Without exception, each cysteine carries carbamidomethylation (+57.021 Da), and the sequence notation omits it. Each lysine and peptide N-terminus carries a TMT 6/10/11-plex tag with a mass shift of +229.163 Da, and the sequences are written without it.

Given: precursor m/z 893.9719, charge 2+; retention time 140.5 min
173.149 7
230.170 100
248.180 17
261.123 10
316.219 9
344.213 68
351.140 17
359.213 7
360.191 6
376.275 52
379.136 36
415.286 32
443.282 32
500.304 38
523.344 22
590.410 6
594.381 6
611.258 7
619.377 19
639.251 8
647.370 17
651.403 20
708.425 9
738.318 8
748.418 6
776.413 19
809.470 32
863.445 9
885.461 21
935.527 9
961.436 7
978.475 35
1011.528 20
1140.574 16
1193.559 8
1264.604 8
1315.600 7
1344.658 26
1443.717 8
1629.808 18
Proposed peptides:
- NVGFESDTGGAFK (prob. 99%)
Molecular formula: C74[13C]8H125N17[15N]2O25
Mass error: -0.6 ppm
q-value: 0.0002
From protein: Nuclear pore complex protein Nup50 (NUP50, Q9UKX7)
Organism: Homo sapiens
Observed mass: 1785.929 Da
Ion assignments:
173.149 7 ?
230.170 100 intact tag
248.180 17 ?
261.123 10 ?
316.219 9 a1
344.213 68 b1
351.140 17 ?
359.213 7 ?
360.191 6 ?
376.275 52 y1
379.136 36 ?
415.286 32 a2
443.282 32 b2
500.304 38 b3
523.344 22 y2
590.410 6 ?
594.381 6 y3
611.258 7 ?
619.377 19 a4
639.251 8 ?
647.370 17 b4
651.403 20 y4
708.425 9 y5
738.318 8 ?
748.418 6 a5
776.413 19 b5
809.470 32 y6
863.445 9 b6
885.461 21 p-NH3++
935.527 9 ?
961.436 7 ?
978.475 35 b7
1011.528 20 y8
1140.574 16 y9
1193.559 8 b10
1264.604 8 b11
1315.600 7 ?
1344.658 26 y11
1443.717 8 ?
1629.808 18 ?

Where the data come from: The sample was taken from Homo sapiens. The sample: material: lung tissue; clinical group: never-smoker lung adenocarcinoma without EGFR or ALK alteration; extract: tryptic peptides, high-pH reversed-phase fraction, global proteome; fraction: 16. The protease here was trypsin. How were the spectra acquired? On Q Exactive, using HCD.